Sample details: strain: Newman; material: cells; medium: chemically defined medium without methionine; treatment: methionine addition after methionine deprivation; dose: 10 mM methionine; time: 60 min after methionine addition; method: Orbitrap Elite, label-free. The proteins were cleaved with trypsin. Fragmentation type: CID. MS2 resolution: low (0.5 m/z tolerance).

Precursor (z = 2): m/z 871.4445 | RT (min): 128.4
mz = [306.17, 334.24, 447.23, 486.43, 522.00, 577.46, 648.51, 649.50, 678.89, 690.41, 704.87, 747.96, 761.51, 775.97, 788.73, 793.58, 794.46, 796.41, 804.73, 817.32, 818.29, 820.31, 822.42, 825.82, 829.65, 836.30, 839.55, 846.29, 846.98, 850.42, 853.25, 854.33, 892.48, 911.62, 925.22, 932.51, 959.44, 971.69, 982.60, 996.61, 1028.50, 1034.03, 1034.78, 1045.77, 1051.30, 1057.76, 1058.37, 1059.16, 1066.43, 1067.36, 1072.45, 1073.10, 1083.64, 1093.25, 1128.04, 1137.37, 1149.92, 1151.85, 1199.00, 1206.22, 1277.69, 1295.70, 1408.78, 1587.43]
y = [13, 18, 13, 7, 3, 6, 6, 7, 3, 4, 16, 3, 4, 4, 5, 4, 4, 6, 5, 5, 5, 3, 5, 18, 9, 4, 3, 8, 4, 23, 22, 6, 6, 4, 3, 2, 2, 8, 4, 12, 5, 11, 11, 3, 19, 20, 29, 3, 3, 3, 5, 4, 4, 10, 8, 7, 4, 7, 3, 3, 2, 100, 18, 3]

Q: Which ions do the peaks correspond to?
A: 1295.70 [y11+], 334.24 [b2+], 1408.78 [y12+], 704.87 [y12++], 306.17 [a2+], 447.23 [b3+], 649.50 [y5+], 796.41 [y6+], 648.51 [y11++], 761.51 [y13++], 982.60 [y8+], 911.62 [y7+], 1083.64 [y9+], 1277.69 [y11-H2O+]

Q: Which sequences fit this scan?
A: (+57.02)-YIIPDTADFPYTIR [85%]

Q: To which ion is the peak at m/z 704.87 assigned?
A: m/z 704.87 = y12++; the last 12 residues (IPDTADFPYTIR), charge 2+.

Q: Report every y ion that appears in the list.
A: y5, y6, y7, y8, y9, y11, y12 and y13.

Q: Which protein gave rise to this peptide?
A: Polyribonucleotide nucleotidyltransferase (pnp, A6QGH3), residues 417 to 430.